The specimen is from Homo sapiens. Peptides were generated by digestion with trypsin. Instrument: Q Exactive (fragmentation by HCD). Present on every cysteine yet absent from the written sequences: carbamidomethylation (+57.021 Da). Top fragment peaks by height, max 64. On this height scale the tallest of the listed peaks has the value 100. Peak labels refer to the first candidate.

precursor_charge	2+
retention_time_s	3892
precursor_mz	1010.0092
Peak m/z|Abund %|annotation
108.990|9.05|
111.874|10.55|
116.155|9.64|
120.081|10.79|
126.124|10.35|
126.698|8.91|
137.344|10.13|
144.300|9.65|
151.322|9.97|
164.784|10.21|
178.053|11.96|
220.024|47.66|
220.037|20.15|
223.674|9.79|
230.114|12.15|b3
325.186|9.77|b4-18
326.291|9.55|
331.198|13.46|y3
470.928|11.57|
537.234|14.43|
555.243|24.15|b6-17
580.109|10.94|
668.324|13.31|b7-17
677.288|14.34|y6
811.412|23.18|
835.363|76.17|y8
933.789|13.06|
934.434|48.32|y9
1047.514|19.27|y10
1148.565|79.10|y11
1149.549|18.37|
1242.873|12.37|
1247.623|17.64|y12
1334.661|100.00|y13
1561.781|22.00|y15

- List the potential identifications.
  #1 AGTLDNISVTLVGTCGESPK - near certain

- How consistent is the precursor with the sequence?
  +2.4 ppm, based on a calculated m/z of 1010.0068.

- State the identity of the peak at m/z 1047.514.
  At m/z 1047.514 the ion is y10, which denotes the last 10 residues (LVGTCGESPK), charge 1+.

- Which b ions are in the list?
  b3.

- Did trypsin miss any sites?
  None.